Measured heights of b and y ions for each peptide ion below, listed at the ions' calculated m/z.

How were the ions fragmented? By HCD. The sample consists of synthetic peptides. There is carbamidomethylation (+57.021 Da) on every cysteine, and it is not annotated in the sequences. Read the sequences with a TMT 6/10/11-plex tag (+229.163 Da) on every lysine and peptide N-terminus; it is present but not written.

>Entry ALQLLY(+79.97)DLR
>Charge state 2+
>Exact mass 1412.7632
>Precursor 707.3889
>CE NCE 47
mz | Relative | Ion
:--- | :--- | :---
175.119 | 49 | y1
288.203 | 100 | y2
301.207 | 41 | b1
403.230 | 3 | y3
414.291 | 28 | b2
542.350 | 48 | b3
646.260 | 2 | y4
655.434 | 19 | b4
759.344 | 1 | y5
768.518 | 5 | b5
872.428 | 2 | y6
END

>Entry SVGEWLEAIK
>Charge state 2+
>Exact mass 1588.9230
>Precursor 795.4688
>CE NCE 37
mz | Relative | Ion
:--- | :--- | :---
317.202 | 62 | b1
376.276 | 100 | y1
416.271 | 37 | b2
473.292 | 22 | b3
489.360 | 43 | y2
560.397 | 62 | y3
602.335 | 85 | b4
689.440 | 50 | y4
788.414 | 61 | b5
802.524 | 36 | y5
901.498 | 40 | b6
988.603 | 29 | y6
1030.541 | 58 | b7
1101.578 | 47 | b8
1117.646 | 7 | y7
1174.667 | 25 | y8
1214.662 | 23 | b9
1273.735 | 12 | y9
END

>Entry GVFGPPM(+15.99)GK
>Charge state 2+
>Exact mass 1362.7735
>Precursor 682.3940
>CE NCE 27
mz | Relative | Ion
:--- | :--- | :---
287.192 | 18 | b1
376.276 | 14 | y1
386.260 | 100 | b2
387.723 | 23 | y5++
433.297 | 18 | y2
489.768 | 7 | y7++
533.328 | 74 | b3
539.302 | 4 | y8++
590.350 | 82 | b4
677.385 | 17 | y4
774.438 | 47 | y5
831.460 | 43 | y6
931.491 | 5 | b7
978.528 | 32 | y7
END

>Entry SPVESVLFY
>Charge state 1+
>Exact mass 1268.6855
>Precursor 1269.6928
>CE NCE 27
mz | Relative | Ion
:--- | :--- | :---
317.202 | 12 | b1
513.323 | 10 | b3
642.366 | 25 | b4
729.398 | 27 | b5
828.466 | 71 | b6
941.551 | 100 | b7
953.498 | 10 | y8
1088.619 | 84 | b8
END

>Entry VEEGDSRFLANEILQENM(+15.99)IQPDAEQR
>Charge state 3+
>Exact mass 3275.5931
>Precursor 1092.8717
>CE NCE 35
mz | Relative | Ion
:--- | :--- | :---
175.119 | 25 | y1
303.178 | 51 | y2
329.239 | 24 | b1
432.220 | 5 | y3
458.281 | 18 | b2
501.756 | 8 | b7++
503.257 | 100 | y4
575.291 | 3 | b8++
587.324 | 13 | b3
618.284 | 4 | y5
631.833 | 4 | b9++
644.345 | 4 | b4
667.351 | 3 | b10++
715.337 | 55 | y6
724.373 | 7 | b11++
759.372 | 87 | b5
788.894 | 36 | b12++
843.396 | 17 | y7
845.436 | 22 | b13++
901.978 | 16 | b14++
956.480 | 13 | y8
966.007 | 13 | b15++
1002.505 | 1 | b7
1030.529 | 12 | b16++
1087.550 | 24 | b17++
1103.515 | 3 | y9
1149.574 | 1 | b8
1217.610 | 4 | b19++
1259.621 | 4 | y21++
1262.658 | 1 | b9
1333.695 | 1 | b10
1346.600 | 3 | y11
1447.738 | 3 | b11
1576.781 | 3 | b12
1689.865 | 3 | b13
1802.949 | 1 | b14
END

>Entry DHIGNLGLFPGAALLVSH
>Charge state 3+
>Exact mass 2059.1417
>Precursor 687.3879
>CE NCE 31
mz | Relative | Ion
:--- | :--- | :---
156.077 | 7 | y1
243.109 | 7 | y2
326.684 | 3 | b4++
342.177 | 5 | y3
383.706 | 20 | b5++
432.751 | 36 | y9++
440.248 | 12 | b6++
455.261 | 5 | y4
468.759 | 100 | b7++
482.256 | 7 | b2
506.285 | 11 | y10++
525.301 | 54 | b8++
568.345 | 3 | y5
595.340 | 3 | b3
598.835 | 18 | b9++
639.382 | 4 | y6
710.420 | 5 | y7
746.909 | 3 | b13++
767.441 | 9 | y8
803.451 | 3 | b14++
864.494 | 49 | y9
879.489 | 3 | b6
936.510 | 7 | b7
1011.562 | 11 | y10
1049.594 | 12 | b8
1181.668 | 6 | y12
1196.662 | 12 | b9
END

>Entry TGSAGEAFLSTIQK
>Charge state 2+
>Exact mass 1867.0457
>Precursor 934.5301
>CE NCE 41
mz | Relative | Ion
:--- | :--- | :---
331.218 | 44 | b1
376.276 | 86 | y1
388.239 | 31 | b2
475.271 | 60 | b3
504.334 | 65 | y2
546.308 | 36 | b4
603.330 | 34 | b5
617.418 | 24 | y3
718.466 | 16 | y4
732.373 | 100 | b6
803.410 | 90 | b7
805.498 | 22 | y5
918.582 | 10 | y6
950.478 | 52 | b8
1063.562 | 19 | b9
1065.651 | 5 | y7
1136.688 | 3 | y8
1150.594 | 11 | b10
1251.642 | 4 | b11
1322.752 | 2 | y10
1364.726 | 1 | b12
1492.785 | 1 | b13
END

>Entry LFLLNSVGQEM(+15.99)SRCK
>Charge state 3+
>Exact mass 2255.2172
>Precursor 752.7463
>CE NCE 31
mz | Relative | Ion
:--- | :--- | :---
343.254 | 100 | b1
346.707 | 18 | y3++
376.276 | 54 | y1
390.223 | 22 | y4++
463.741 | 22 | y5++
490.323 | 60 | b2
536.306 | 29 | y2
592.292 | 5 | y7++
603.407 | 61 | b3
620.802 | 13 | y8++
670.337 | 7 | y9++
692.407 | 22 | y3
713.853 | 20 | y10++
770.874 | 23 | y11++
827.416 | 54 | y12++
830.534 | 33 | b5
883.958 | 40 | y13++
917.566 | 43 | b6
926.475 | 24 | y5
940.982 | 10 | b14++
957.492 | 86 | y14++
1016.634 | 34 | b7
1073.656 | 14 | b8
1201.714 | 15 | b9
1240.598 | 14 | y8
1330.757 | 24 | b10
END

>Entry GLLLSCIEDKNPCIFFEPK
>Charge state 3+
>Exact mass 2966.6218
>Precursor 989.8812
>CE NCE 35
mz | Relative | Ion
:--- | :--- | :---
287.192 | 10 | b1
376.276 | 11 | y1
400.276 | 23 | b2
473.328 | 100 | y2
513.360 | 32 | b3
602.371 | 14 | y3
626.444 | 21 | b4
633.841 | 1 | y8++
713.476 | 10 | b5
749.440 | 15 | y4
794.463 | 13 | b10++
851.484 | 32 | b11++
869.492 | 17 | y10++
873.507 | 11 | b6
896.508 | 21 | y5
900.010 | 2 | b12++
927.005 | 4 | y11++
980.026 | 18 | b13++
986.591 | 6 | b7
991.526 | 5 | y12++
1009.592 | 7 | y6
1036.568 | 10 | b14++
1048.069 | 1 | y13++
1110.102 | 10 | b15++
1115.633 | 8 | b8
1128.084 | 2 | y14++
1169.623 | 6 | y7
1171.600 | 5 | y15++
1183.636 | 5 | b16++
1228.142 | 3 | y16++
1230.660 | 26 | b9
1248.158 | 11 | b17++
1266.675 | 24 | y8
1284.684 | 3 | y17++
1380.718 | 6 | y9
1587.918 | 2 | b10
1701.961 | 6 | b11
END

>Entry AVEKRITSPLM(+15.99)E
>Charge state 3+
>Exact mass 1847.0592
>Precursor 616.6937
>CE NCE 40
mz | Relative | Ion
:--- | :--- | :---
148.060 | 100 | y1
295.096 | 81 | y2
301.207 | 94 | b1
400.276 | 50 | b2
443.792 | 52 | b4++
505.233 | 10 | y4
521.842 | 46 | b5++
529.318 | 73 | b3
628.908 | 46 | b7++
672.424 | 65 | b8++
720.951 | 44 | b9++
777.493 | 87 | b10++
END

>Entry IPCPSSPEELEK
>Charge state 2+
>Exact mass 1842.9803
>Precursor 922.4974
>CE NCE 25
mz | Relative | Ion
:--- | :--- | :---
343.254 | 100 | b1
376.276 | 10 | y1
440.307 | 2 | b2
505.318 | 4 | y2
600.338 | 8 | b3
618.402 | 5 | y3
622.832 | 11 | y9++
702.848 | 3 | y10++
747.445 | 3 | y4
751.374 | 59 | y11++
784.422 | 2 | b5
871.455 | 5 | b6
973.540 | 12 | y6
1060.572 | 3 | y7
1097.550 | 2 | b8
1147.604 | 1 | y8
1226.592 | 3 | b9
1244.657 | 16 | y9
1404.688 | 1 | y10
1468.719 | 3 | b11
1501.741 | 59 | y11
END

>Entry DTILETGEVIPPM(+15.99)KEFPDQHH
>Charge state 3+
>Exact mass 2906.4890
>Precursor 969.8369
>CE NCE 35
mz | Relative | Ion
:--- | :--- | :---
156.077 | 69 | y1
293.136 | 9 | y2
345.197 | 20 | b1
421.194 | 7 | y3
446.245 | 17 | b2
559.329 | 40 | b3
633.274 | 15 | y5
672.413 | 43 | b4
755.869 | 3 | y10++
780.342 | 6 | y6
801.456 | 55 | b5
804.396 | 33 | y11++
860.938 | 3 | y12++
902.503 | 24 | b6
959.525 | 18 | b7
1088.567 | 100 | b8
1138.118 | 3 | b16++
1187.636 | 71 | b9
1300.720 | 38 | b10
1607.784 | 6 | y11
END